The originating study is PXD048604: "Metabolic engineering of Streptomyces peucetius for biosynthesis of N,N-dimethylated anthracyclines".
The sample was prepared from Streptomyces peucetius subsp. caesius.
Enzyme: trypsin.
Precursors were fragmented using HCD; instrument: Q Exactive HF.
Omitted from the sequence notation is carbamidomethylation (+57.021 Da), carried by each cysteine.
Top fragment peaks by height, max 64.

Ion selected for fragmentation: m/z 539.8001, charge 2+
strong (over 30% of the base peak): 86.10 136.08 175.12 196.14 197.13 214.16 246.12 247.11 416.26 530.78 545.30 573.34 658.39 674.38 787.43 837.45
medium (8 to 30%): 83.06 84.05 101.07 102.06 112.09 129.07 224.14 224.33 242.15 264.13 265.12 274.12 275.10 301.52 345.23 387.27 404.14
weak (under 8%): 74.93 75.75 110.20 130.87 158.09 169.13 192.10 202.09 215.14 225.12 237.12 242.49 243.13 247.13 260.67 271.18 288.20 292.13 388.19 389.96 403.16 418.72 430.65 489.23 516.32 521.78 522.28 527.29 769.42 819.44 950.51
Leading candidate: QIYTGEVLR
Estimated confidence: very strong
Next best: none in contention
Chemical formula: C48H79N13O15; Precursor mass error: +3.5 ppm; Explained intensity: 50%; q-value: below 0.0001; Source protein: Citrate synthase (OGH68_12335, A0ABY6I8L1); Protein positions: 413-421; Taxon: Streptomyces peucetius; Neutral mass: 1077.586 Da; Residues the ladder does not order: Q1-I2
Explained peaks:
175.12 y1+
288.20 y2+
387.27 y3+
516.32 y4+
573.34 y5+
674.38 y6+
837.45 y7+
242.15 b2+
158.09 y1-NH3+
271.18 y2-NH3+
819.44 y7-H2O+
224.14 b2-H2O+
225.12 b2-NH3+
388.19 b3-NH3+
489.23 b4-NH3+
101.07 a1+
214.16 a2+
237.12 YT-CO internal
247.11 YT-H2O internal
265.12 YT internal
84.05 imm E-H2O
86.10 imm L/I
102.06 imm E
112.09 imm R-NH3
136.08 imm Y